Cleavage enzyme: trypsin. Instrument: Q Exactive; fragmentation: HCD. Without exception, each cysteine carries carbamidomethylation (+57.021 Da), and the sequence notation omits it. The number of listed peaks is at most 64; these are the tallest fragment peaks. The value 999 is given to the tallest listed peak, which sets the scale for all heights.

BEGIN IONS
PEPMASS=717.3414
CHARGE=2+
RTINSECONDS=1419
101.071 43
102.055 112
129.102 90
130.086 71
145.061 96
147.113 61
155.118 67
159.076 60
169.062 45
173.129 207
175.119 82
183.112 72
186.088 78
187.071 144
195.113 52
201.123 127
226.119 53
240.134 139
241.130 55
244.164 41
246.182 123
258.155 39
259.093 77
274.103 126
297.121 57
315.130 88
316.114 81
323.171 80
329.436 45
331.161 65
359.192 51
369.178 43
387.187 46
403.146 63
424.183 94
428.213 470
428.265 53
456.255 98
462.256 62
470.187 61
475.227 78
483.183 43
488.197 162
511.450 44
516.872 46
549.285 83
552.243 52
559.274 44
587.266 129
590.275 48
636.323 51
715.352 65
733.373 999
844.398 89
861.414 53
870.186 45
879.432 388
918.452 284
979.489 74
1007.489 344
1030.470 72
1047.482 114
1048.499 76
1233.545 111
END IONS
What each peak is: imm(Q) (101.071), imm(E) (102.055), y1-H2O (129.102), y1-NH3 (130.086), int. SG (145.061), y1 (147.113), int. GE-CO (159.076), int. GE-H2O (169.062), a2 (173.129), b2-H2O (183.112), int. GQ (186.088), int. GE (187.071), b2 (201.123), int. QP (226.119), b3-H2O (240.134), y2 (246.182), int. EE (259.093), int. SGE (274.103), int. EGQ-H2O (297.121), int. EGQ (315.130), int. GEE (316.114), a4 (359.192), b4-H2O (369.178), b4 (387.187), int. SGEE (403.146), y4 (462.256), int. PSSSE (488.197), y5 (549.285), int. PSSSEV (587.266), y6 (636.323), y7-H2O (715.352), y7 (733.373), y8-NH3 (844.398), y9 (918.452), y10-NH3 (1030.470), y10 (1047.482), y12 (1233.545)
Proposed sequence: LSGEEGQPSSSEVK
Match confidence: high, 99%
Elemental formula: C58H96N16O26; Precursor mass error: +0.1 ppm; Precursor neutral mass: 1432.668 Da; Order not fixed by the main ion series: L1-S2, G3-E4, G6-Q7, S11-E12